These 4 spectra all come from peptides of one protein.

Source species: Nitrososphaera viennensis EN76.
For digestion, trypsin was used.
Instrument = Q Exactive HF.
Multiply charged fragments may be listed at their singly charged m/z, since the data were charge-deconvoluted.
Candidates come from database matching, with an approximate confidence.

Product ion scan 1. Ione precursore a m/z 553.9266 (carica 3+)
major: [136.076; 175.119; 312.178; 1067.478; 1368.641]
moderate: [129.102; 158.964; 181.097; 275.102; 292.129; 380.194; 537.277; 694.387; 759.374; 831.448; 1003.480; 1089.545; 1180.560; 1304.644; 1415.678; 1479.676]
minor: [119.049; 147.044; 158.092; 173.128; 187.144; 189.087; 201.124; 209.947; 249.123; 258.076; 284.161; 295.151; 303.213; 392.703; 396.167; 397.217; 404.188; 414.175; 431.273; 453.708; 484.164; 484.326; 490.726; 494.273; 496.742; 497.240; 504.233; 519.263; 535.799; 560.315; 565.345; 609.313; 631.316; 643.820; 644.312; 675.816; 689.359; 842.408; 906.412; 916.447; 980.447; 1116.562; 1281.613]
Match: YQSTLSGSM(+15.99)EEQRK (prob. 0.99)
Fragment annotation: {"136.076": "imm(Y)", "1067.478": "y9", "1368.641": "y12", "1003.480": "y9-CH4SO", "1304.644": "y12-CH4SO", "292.129": "b2", "1180.560": "y10", "1479.676": "y13-NH3", "129.102": "y1-H2O", "275.102": "b2-NH3", "980.447": "y8", "1281.613": "y11", "1116.562": "y10-CH4SO", "689.359": "y5", "560.315": "y4", "916.447": "y8-CH4SO", "490.726": "y8++", "431.273": "y3", "675.816": "y12-H2O++", "303.213": "y2"}

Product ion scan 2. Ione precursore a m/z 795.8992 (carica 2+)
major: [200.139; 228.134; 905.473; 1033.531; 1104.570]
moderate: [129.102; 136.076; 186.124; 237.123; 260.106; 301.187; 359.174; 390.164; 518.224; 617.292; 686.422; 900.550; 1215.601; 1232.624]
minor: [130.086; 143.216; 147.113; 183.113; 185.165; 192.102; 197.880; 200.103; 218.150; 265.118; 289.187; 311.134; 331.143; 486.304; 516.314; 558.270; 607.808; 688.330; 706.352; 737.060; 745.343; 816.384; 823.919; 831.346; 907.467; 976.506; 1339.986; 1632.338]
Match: NLMQAGAPYEQVAAK (prob. 0.99)
Fragment annotation: {"905.473": "y8", "1033.531": "y10", "200.139": "a2", "1104.570": "y11", "228.134": "b2", "359.174": "b3", "1215.601": "y12-NH3", "136.076": "imm(Y)", "518.224": "internal PYEQ", "617.292": "internal PYEQV", "260.106": "internal MQ", "129.102": "y1-H2O", "1232.624": "y12", "390.164": "internal PYE", "289.187": "y3", "688.330": "internal PYEQVA", "147.113": "y1", "976.506": "y9", "516.314": "y5", "331.143": "internal MQA", "558.270": "b5", "607.808": "y12-H2O++", "130.086": "y1-NH3", "218.150": "y2", "200.103": "internal QA"}

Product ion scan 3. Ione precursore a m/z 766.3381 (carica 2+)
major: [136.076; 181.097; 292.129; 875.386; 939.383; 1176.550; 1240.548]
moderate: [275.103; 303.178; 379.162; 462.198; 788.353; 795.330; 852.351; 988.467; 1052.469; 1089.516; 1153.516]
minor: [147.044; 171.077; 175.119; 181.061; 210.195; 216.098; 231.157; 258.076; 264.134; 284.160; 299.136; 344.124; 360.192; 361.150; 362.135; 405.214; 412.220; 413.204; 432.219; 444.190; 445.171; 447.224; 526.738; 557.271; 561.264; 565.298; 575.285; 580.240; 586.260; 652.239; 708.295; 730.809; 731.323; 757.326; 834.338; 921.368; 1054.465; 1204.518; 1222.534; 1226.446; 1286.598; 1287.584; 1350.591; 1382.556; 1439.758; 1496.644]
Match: YQSTLSGSM(+15.99)EEQR (prob. 0.99)
Fragment annotation: {"136.076": "imm(Y)", "1240.548": "y11", "939.383": "y8", "1176.550": "y11-CH4SO", "292.129": "b2", "875.386": "y8-CH4SO", "852.351": "y7", "788.353": "y7-CH4SO", "275.103": "b2-NH3", "1052.469": "y9", "1153.516": "y10", "988.467": "y9-CH4SO", "1089.516": "y10-CH4SO", "379.162": "b3", "303.178": "y2", "462.198": "b4-H2O", "795.330": "y6", "175.119": "y1", "1222.534": "y11-H2O", "432.219": "y3", "361.150": "b3-H2O", "1350.591": "y12-H2O", "921.368": "y8-H2O", "708.295": "y5", "264.134": "a2", "561.264": "y4", "216.098": "internal QS", "757.326": "prec-H2O++", "362.135": "b3-NH3", "526.738": "y9++", "575.285": "b5-H2O", "834.338": "y7-H2O"}

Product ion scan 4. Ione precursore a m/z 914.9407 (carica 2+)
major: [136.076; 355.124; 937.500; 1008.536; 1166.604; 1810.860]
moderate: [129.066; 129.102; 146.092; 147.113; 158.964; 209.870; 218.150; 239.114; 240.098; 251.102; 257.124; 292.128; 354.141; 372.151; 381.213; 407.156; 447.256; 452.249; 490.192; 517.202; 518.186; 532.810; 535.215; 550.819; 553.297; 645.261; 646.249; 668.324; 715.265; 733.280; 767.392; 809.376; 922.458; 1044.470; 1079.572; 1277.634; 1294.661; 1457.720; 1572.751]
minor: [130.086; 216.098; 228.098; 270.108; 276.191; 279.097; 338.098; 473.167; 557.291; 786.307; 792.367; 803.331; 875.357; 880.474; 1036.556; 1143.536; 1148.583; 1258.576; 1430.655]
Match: QQDYQSAAGLVDTAYAK (prob. 0.99)
Fragment annotation: {"1166.604": "y12", "355.124": "b3-NH3", "1008.536": "y10", "937.500": "y9", "136.076": "imm(Y)", "1079.572": "y11", "668.324": "y6", "553.297": "y5", "767.392": "y7", "1572.751": "y15", "240.098": "b2-NH3", "518.186": "b4-NH3", "354.141": "b3-H2O", "381.213": "y3", "1294.661": "y13", "1277.634": "y13-NH3", "257.124": "b2", "218.150": "y2", "452.249": "y4", "1044.470": "b10-H2O", "251.102": "internal DY-CO", "147.113": "y1", "733.280": "b6-NH3", "1457.720": "y14", "646.249": "b5-NH3", "407.156": "internal QDY", "292.128": "internal YQ", "517.202": "b4-H2O", "129.066": "internal AG", "129.102": "y1-H2O", "239.114": "b2-H2O", "372.151": "b3", "645.261": "b5-H2O", "535.215": "b4", "880.474": "y8", "1143.536": "b11-H2O", "1430.655": "b14-H2O", "1258.576": "b12-H2O", "130.086": "y1-NH3", "279.097": "internal DY", "803.331": "b7-H2O", "875.357": "b8-NH3", "216.098": "internal QS", "1148.583": "y12-H2O"}

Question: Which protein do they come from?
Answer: Putative iron/lead transporter (NVIE_013460, A0A060HJ83).

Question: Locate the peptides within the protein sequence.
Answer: QQDYQSAAGLVDTAYAK (159-175), YQSTLSGSMEEQR (176-188), YQSTLSGSMEEQRK (176-189), NLMQAGAPYEQVAAK (447-461).

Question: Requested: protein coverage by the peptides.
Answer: 46 of 787 residues, which is 6%.